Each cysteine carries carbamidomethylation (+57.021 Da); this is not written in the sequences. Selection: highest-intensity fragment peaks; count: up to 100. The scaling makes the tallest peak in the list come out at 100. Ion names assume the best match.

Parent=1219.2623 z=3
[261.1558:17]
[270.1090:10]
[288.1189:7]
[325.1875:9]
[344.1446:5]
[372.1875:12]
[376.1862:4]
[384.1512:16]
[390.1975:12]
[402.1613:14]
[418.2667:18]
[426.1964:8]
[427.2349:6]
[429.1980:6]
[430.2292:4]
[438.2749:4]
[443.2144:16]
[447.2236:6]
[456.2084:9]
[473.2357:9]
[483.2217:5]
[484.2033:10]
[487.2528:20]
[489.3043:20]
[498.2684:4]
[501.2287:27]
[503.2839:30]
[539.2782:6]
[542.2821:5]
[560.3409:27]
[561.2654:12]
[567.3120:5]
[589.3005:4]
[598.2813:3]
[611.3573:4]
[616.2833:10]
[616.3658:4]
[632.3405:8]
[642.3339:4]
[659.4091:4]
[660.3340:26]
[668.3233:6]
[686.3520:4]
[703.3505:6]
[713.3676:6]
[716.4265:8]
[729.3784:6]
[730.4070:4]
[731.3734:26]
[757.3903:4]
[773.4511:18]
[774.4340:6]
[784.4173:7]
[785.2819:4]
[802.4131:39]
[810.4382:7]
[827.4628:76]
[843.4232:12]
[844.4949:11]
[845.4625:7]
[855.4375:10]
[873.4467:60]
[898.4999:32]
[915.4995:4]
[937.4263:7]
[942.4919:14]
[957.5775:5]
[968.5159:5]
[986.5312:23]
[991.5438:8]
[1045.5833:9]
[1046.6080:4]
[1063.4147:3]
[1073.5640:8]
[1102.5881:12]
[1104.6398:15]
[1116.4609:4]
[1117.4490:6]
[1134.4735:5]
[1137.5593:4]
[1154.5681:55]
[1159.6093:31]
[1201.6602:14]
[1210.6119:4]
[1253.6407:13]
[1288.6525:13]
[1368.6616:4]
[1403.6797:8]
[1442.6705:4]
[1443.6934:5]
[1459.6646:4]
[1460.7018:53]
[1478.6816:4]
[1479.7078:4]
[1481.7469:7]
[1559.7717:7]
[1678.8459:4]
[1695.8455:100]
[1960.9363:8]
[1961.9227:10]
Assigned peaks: no assignments
Peptide: unidentified
Observed mass: 3654.765 Da

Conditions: The sample is from Mus musculus. Experimental condition: genotype: wild type. The proteins underwent trypsin digestion. Fragmentation by HCD.